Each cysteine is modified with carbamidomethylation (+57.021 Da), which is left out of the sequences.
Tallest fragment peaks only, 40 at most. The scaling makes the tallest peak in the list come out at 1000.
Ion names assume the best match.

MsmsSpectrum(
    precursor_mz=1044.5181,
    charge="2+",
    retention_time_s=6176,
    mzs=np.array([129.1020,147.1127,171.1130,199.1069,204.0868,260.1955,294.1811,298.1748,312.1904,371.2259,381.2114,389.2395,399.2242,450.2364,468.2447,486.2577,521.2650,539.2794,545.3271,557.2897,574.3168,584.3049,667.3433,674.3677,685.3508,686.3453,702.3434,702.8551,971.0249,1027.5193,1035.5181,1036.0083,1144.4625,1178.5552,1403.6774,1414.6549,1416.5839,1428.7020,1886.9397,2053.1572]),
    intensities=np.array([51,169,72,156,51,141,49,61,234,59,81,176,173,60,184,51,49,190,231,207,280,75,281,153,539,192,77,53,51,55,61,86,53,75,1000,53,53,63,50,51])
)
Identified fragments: 1403.6774 y13; 685.3508 b7; 667.3433 b7-18; 312.1904 b3; 545.3271 y5; 557.2897 b6; 539.2794 b6-18; 468.2447 b5-18; 389.2395 y3; 399.2242 b4; 147.1127 y1; 199.1069 b2; 674.3677 y6; 260.1955 y2; 1036.0083 p-17^2+; 381.2114 b4-18; 702.3434 y13^2+; 584.3049 PLSSAQ internal; 1178.5552 y11; 171.1130 a2; 298.1748 PLS internal; 1035.5181 p-18^2+; 371.2259 y3-18; 1414.6549 b14; 129.1020 y1-18; 486.2577 b5; 294.1811 b3-18
Best candidate: TPLSSAQPQGSCSLEGVEIK (confident)
Modified residues: only the fixed ones; Formula: C87H146N24O33S; Calculated mass: 2087.0205 Da; Backbone bonds with an ion: 12 of 19; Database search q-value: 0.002; Measured neutral mass: 2087.022 Da; Cleavage: one end was not made by the enzyme; Residues the ladder does not order: T1-P2, P8-Q9, G10-L14, G16-V17

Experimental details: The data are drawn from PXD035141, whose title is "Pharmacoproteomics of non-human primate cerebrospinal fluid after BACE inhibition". The sample was taken from Macaca mulatta. Conditions of this sample: material: cerebrospinal fluid. Peptides were produced with trypsin as the protease. Note that the data were acquired on Q Exactive with HCD fragmentation.